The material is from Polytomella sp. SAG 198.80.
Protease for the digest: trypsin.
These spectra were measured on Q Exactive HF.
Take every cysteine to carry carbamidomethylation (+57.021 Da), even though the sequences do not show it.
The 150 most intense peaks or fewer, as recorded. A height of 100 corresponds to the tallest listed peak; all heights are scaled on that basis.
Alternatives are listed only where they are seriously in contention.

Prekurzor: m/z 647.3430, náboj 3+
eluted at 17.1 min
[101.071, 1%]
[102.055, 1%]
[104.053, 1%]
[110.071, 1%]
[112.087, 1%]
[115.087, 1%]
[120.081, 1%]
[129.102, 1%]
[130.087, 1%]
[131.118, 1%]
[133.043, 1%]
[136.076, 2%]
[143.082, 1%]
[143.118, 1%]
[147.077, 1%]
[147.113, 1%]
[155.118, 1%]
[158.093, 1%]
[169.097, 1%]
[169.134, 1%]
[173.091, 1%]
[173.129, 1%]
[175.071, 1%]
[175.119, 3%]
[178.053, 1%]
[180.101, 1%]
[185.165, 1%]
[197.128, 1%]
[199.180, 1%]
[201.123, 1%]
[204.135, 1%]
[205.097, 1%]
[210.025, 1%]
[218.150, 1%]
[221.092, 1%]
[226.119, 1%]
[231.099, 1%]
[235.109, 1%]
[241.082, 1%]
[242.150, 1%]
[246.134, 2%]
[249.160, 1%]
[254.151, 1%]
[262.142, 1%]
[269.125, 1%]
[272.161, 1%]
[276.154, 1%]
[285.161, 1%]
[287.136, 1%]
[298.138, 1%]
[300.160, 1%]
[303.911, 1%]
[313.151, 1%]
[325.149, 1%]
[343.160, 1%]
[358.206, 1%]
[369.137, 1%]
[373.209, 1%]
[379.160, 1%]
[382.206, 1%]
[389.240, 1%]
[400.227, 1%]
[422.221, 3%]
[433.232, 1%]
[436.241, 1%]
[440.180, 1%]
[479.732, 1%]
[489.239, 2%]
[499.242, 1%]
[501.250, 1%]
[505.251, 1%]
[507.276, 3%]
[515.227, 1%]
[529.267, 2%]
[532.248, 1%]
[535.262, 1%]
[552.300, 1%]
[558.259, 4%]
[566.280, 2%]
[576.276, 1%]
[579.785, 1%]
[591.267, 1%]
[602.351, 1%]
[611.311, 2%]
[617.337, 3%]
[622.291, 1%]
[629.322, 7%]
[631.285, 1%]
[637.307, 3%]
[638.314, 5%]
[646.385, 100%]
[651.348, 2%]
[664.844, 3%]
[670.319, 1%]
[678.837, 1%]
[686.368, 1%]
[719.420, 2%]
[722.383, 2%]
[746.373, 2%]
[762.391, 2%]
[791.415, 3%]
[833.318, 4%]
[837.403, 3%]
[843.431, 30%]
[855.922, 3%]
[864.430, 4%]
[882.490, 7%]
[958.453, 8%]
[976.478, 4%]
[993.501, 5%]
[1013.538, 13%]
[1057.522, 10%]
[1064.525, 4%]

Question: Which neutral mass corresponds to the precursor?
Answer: 1939.007 Da, i.e. (m/z − 1.00728) × 3.

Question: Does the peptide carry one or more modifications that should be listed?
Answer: No modification to report.

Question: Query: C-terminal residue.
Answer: The residue is arginine (R).

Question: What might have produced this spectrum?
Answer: LLQEQASIVDPEKGQER, 0.99

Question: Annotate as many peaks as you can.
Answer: y1 at 175.12; y4 at 489.24; y5 at 617.34; y6 at 746.37; y7 at 843.43; y7^2 at 422.22; y8 at 958.45; y8^2 at 479.73; y9 at 1057.52; y9^2 at 529.27; y11^2 at 629.32; y12^2 at 664.84; y1-NH3 at 158.09; y2-NH3 at 287.14; a2 at 199.18; internal ASI-H2O at 254.15; internal ASI at 272.16; Q immonium at 101.07; E immonium at 102.06; R-NH3 immonium at 112.09

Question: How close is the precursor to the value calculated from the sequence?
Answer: Theoretical m/z 647.3410; mass error +3.1 ppm.

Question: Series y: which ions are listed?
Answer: y1, y4, y5, y6, y7, y8, y9, y11 and y12.

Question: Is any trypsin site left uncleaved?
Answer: Missed cleavage count: 1; located after K13.